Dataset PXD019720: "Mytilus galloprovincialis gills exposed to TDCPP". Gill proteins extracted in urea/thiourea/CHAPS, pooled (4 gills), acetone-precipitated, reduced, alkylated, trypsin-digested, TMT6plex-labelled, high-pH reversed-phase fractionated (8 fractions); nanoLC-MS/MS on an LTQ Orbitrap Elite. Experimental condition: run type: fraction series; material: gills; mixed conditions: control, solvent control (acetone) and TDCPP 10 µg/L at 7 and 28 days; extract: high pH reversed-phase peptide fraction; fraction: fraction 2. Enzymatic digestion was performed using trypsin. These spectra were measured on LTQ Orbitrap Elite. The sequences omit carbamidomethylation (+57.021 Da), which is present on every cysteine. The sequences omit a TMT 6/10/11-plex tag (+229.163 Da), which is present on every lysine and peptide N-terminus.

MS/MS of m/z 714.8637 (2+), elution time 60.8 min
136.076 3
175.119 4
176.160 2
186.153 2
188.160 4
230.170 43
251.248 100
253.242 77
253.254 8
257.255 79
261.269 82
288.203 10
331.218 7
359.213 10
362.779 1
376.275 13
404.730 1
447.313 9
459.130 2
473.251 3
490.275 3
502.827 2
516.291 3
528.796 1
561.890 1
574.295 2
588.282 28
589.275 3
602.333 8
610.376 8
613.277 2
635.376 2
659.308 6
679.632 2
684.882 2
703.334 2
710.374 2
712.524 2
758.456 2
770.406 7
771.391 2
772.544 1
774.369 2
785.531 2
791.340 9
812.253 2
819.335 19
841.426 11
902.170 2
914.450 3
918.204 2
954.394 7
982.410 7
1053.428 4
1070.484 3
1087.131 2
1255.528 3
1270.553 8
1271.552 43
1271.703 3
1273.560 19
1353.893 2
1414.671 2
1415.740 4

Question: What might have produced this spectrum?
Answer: ENDACYAK
Posterior probability: 0.99

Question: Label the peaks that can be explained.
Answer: 136.076 = imm(Y) | 230.170 = whole tag | 331.218 = a1 | 359.213 = b1 | 376.275 = y1 | 447.313 = y2 | 473.251 = b2 | 588.282 = b3 | 610.376 = y3 | 770.406 = y4 | 982.410 = b6